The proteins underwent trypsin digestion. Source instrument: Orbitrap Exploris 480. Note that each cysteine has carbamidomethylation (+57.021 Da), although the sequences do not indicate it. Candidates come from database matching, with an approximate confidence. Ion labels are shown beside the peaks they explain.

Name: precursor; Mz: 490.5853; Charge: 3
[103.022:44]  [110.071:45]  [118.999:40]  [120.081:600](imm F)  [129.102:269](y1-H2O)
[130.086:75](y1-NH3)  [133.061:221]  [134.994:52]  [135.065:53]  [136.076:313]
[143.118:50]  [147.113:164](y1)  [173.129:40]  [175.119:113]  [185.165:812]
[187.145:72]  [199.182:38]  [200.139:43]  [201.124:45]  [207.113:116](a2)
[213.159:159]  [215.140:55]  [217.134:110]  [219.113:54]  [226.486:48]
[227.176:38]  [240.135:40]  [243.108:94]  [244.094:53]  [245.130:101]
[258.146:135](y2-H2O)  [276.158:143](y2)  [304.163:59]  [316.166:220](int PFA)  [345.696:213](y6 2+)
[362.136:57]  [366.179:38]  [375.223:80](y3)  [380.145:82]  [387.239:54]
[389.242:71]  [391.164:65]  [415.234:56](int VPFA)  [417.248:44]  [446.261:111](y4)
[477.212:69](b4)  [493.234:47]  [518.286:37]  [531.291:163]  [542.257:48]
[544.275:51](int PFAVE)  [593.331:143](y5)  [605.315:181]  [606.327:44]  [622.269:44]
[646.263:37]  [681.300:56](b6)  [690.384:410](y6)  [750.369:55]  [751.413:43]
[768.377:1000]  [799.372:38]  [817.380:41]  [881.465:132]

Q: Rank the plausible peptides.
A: SFNQFGVPFAVEK
ID confidence: 99%
Probably co-isolated: VIYSELEK (2+), giving b2 213.159, y3 389.242, y4 518.286, y5 605.315, y6 768.377, y7 881.465